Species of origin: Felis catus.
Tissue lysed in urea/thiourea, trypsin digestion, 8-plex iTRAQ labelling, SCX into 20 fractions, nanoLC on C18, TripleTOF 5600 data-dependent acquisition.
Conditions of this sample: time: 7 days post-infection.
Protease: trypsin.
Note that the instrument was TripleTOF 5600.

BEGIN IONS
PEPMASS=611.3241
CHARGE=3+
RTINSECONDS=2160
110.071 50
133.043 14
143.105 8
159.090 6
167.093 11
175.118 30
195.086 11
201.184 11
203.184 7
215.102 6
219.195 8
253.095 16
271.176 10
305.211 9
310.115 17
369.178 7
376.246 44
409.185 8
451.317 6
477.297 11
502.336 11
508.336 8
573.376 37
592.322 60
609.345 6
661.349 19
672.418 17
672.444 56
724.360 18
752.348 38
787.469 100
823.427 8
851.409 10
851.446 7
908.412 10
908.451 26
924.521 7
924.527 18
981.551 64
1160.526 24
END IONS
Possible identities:
1) [iTRAQ8plex]-ATDC[Carbamidomethyl]VGHDVATLLR, 99%
Theoretical neutral mass: 1830.9565 Da
Bonds covered: 11 of 13
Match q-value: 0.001
Source protein: hexokinase (HK1, A0ABI7Y7U3)
Residues: 764-777
Taxon: Felis catus
Precursor neutral mass: 1830.950 Da
Annotated peaks: imm. H at 110.071 | imm. C(cam) at 133.043 | internal GH-CO at 167.093 | y1 at 175.118 | internal GH at 195.086 | internal DV at 215.102 | internal HD at 253.095 | y2-NH3 at 271.176 | intact tag at 305.211 | internal GHD at 310.115 | b1 at 376.246 | internal VGHD at 409.185 | b2 at 477.297 | y4 at 502.336 | y5 at 573.376 | b3 at 592.322 | y6 at 672.444 | a4 at 724.360 | b4 at 752.348 | y7 at 787.469 | a5 at 823.427 | b5 at 851.409 | b6 at 908.451 | y8 at 924.527 | y9 at 981.551 | b8 at 1160.526